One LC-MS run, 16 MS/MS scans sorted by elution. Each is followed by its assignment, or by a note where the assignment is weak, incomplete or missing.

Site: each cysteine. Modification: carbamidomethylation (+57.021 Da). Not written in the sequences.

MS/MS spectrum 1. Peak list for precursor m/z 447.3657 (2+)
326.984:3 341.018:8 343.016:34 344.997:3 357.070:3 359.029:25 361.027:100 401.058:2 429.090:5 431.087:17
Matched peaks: nothing assigned
Peptide: unknown

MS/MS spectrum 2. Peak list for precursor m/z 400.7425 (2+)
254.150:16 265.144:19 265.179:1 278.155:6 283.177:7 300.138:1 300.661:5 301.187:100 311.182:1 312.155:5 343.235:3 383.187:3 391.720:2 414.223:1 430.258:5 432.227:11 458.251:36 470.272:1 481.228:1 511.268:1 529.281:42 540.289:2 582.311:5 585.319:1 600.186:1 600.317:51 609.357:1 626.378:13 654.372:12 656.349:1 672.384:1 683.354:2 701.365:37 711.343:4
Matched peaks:
343.235: y3
311.182: b3
458.251: b4
278.155: b5^2
654.372: b6
430.258: a4
626.378: a6
Peptide: RGPFPVK
Confidence: long shot

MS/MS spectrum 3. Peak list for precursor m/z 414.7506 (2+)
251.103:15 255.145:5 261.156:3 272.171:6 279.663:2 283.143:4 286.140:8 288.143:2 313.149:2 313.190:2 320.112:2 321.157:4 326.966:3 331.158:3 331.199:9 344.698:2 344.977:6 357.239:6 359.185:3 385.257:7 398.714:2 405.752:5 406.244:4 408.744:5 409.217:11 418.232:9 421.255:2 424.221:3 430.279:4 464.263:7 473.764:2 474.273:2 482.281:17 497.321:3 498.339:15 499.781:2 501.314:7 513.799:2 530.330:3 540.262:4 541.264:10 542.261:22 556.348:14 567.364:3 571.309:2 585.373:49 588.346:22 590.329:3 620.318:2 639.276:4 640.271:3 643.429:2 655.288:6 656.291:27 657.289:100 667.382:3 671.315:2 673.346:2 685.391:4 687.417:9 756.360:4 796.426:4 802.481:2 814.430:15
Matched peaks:
272.171: y2
385.257: y3
498.339: y4
585.373: y5
357.239: y6^2
331.158: b3
255.145: y2-NH3
567.364: y5-H2O
313.149: b3-H2O
405.752: precursor-H2O^2
406.244: precursor-NH3^2
Peptide: DKSILPR
Confidence: very likely
Source protein: Helicase HerA central domain-containing protein (MXAN_4539, Q1D3R6)
Further peaks fit a co-eluting peptide: AVDMAYR, 2+, precursor 413.20. Ions: b3 286.140, y3 409.217, y4 540.262, y5 655.288

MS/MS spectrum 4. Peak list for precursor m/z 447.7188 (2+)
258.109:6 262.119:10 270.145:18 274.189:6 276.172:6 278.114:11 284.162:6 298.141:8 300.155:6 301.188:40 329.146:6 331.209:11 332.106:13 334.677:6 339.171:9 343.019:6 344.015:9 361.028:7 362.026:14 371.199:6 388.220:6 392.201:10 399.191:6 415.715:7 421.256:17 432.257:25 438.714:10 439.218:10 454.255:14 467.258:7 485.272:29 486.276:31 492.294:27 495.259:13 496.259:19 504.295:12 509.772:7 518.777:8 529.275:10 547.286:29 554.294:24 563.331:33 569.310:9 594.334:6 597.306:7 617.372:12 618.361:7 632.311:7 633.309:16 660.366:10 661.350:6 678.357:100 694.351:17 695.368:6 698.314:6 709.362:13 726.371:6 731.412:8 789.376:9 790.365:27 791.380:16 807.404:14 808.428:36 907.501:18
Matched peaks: nothing assigned
Peptide: unknown

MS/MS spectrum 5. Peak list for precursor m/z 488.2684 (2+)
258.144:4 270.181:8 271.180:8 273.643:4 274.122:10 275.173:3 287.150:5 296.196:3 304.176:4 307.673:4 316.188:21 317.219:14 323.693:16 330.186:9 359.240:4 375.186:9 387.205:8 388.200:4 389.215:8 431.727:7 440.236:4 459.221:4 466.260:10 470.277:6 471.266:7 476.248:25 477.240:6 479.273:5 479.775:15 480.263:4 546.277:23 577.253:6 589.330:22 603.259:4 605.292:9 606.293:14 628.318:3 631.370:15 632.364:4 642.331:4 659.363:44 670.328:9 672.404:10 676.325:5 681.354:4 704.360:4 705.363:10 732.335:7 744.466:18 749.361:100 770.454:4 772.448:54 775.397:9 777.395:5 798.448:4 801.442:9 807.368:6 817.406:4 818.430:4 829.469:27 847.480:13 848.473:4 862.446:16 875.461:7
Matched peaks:
275.173: y2
389.215: y3
476.248: y4
589.330: y5
749.361: y6
375.186: y6^2
862.446: y7
431.727: y7^2
387.205: b3
258.144: y2-NH3
459.221: y4-NH3
732.335: y6-NH3
Peptide: IICISNQK
Confidence: near certain
Source protein: Chromosome partitioning protein ParA (parA, Q1CVJ3)

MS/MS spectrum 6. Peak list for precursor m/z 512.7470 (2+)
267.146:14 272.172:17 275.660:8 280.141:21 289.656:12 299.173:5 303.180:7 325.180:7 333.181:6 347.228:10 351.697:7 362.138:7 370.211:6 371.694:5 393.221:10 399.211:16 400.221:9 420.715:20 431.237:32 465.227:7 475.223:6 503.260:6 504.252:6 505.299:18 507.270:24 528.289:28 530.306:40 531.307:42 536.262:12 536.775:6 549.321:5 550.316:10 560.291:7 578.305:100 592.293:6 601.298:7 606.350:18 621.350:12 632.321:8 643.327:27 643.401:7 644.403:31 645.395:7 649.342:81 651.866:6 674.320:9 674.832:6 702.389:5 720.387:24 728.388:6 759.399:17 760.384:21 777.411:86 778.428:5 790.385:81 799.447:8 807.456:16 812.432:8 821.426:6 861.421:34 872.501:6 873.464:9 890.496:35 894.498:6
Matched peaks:
272.172: y2
528.289: y4
790.385: y6
861.421: y7
Peptide: YAFDQQPR
Confidence: very likely
Source protein: Protein nucleotidyltransferase YdiU (ydiU, Q1DDZ9)

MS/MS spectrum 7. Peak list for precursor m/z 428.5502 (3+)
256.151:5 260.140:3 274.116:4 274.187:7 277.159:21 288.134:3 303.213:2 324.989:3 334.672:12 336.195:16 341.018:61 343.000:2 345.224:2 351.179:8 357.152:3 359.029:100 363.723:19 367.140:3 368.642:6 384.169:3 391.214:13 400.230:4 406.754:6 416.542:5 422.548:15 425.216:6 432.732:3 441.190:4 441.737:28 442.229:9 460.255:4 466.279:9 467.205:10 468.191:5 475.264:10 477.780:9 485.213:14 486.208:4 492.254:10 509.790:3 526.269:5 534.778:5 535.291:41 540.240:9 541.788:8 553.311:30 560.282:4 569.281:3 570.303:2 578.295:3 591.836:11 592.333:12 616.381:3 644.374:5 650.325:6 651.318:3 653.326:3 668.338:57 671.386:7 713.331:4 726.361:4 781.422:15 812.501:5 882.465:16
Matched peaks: nothing assigned
Peptide: no reliable match

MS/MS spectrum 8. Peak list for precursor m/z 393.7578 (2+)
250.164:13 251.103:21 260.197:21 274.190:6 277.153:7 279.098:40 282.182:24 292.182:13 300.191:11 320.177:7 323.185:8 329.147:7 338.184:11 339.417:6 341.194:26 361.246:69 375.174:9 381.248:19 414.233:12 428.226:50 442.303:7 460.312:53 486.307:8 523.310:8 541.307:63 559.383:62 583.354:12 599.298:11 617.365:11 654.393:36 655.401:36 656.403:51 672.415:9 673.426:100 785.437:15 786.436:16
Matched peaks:
260.197: y2
361.246: y3
460.312: y4
559.383: y5
673.426: y6
442.303: y4-H2O
656.403: y6-NH3
282.182: int VVT-H2O
300.191: int VVT
414.233: int NVVT
Peptide: LNVVTLK
Confidence: very likely
Source protein: Sigma-54 dependent transcriptional regulator, Fis family (MXAN_4020, Q1D574)
Further peaks fit a co-eluting peptide: IYDMILSHGK, 3+, precursor 392.87. Ions: b2 277.153, y3 341.194, y4 428.226, y5 541.307, y6 654.393, y7 785.437

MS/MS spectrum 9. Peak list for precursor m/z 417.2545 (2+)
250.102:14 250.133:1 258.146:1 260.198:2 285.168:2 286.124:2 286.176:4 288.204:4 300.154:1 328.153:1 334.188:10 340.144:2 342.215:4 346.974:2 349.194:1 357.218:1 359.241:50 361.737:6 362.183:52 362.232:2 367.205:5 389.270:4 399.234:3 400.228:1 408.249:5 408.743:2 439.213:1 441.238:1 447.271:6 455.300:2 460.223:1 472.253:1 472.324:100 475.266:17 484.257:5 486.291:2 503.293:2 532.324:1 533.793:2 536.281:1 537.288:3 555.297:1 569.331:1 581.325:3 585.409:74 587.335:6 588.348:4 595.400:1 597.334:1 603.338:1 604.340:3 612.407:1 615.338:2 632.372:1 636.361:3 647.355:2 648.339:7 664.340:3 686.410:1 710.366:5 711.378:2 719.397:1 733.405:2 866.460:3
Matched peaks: nothing assigned
Peptide: no peptide assigned

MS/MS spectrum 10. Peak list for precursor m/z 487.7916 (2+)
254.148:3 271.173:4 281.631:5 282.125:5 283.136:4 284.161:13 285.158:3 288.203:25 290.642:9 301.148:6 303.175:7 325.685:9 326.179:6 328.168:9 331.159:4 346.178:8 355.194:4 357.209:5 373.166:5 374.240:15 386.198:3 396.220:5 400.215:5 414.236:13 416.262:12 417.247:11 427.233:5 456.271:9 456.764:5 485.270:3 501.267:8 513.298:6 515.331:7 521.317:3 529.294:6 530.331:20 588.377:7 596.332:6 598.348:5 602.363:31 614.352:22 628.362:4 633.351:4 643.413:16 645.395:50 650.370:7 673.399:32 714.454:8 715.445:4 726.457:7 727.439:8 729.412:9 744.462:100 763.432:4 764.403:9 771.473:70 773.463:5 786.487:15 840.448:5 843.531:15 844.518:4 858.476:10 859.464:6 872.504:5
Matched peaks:
288.203: y2
417.247: y3
530.331: y4
643.413: y5
714.454: y6
771.473: y7
331.159: b4
271.173: y2-NH3
400.215: y3-NH3
513.298: y4-NH3
Peptide: TTGALLELR selected as M+1
Confidence: very likely

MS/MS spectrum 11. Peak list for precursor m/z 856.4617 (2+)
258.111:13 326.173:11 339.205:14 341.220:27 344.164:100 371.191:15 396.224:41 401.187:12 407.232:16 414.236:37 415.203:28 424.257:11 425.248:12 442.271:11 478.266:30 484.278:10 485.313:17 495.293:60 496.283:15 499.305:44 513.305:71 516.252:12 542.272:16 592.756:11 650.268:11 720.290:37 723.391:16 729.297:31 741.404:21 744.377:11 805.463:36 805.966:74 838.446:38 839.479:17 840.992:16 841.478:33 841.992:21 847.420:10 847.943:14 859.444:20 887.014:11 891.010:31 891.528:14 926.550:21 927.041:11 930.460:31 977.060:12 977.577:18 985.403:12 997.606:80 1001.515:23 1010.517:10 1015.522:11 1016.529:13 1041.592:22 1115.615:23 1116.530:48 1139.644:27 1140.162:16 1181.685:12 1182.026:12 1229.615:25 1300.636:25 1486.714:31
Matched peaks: nothing assigned
Peptide: no reliable match

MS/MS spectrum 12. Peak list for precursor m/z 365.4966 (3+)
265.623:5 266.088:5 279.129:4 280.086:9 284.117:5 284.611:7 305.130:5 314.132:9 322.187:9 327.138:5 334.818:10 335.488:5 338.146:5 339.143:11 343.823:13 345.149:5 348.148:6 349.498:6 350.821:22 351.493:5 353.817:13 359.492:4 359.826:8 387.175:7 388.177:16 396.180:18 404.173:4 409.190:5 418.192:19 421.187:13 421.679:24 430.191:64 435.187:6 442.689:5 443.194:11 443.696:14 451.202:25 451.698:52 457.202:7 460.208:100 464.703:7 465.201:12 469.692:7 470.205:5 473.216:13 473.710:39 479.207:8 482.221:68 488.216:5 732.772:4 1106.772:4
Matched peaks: nothing assigned
Peptide: unassigned

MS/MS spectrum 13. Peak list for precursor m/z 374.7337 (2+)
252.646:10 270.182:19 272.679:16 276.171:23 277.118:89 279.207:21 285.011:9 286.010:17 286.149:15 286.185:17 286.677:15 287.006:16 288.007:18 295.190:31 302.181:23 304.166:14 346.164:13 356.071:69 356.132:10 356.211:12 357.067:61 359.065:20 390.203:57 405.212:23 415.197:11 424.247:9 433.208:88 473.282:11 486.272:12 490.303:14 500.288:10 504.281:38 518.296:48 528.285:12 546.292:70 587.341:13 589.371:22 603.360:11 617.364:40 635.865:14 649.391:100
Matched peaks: nothing assigned
Peptide: unassigned

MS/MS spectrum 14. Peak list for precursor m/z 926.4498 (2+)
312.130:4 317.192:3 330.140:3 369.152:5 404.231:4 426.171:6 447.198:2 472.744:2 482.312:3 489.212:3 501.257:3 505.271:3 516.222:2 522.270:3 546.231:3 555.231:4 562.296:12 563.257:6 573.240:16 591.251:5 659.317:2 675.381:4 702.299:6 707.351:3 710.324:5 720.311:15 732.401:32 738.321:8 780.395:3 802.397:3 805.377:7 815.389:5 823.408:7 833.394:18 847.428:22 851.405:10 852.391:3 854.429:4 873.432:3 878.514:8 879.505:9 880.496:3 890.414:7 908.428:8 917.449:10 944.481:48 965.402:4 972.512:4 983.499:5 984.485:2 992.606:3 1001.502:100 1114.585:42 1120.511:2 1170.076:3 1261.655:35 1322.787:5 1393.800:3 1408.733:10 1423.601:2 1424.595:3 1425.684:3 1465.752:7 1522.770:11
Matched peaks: nothing assigned
Peptide: none found

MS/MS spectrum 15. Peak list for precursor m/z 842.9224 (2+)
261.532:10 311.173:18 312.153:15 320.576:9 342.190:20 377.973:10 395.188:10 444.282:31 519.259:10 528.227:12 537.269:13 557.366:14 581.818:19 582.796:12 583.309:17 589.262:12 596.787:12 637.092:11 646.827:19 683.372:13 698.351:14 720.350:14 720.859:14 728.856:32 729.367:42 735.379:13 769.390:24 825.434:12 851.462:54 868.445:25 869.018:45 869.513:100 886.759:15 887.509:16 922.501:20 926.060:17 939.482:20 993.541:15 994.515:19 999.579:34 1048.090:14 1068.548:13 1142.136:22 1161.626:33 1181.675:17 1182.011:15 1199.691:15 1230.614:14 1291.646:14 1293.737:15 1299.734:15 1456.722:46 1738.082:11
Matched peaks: nothing assigned
Peptide: no reliable match

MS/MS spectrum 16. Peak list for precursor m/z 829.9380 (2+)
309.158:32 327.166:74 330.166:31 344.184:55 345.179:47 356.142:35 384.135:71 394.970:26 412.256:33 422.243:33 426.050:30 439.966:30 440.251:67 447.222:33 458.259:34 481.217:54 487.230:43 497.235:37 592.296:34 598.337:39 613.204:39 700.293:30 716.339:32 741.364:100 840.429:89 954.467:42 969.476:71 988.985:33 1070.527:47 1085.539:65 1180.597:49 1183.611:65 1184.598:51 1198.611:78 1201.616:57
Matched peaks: nothing assigned
Peptide: unidentified

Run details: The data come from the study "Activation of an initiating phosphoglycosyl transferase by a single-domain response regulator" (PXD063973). The sample is from Myxococcus xanthus DK 1622. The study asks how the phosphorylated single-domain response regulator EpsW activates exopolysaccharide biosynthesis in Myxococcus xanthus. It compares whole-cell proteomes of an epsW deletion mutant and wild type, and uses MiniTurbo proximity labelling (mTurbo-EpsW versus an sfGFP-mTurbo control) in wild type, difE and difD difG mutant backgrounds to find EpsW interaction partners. Sample details: strain: DK1622 background; material: cells. Digest: trypsin. Setup: Orbitrap Exploris 480, HCD.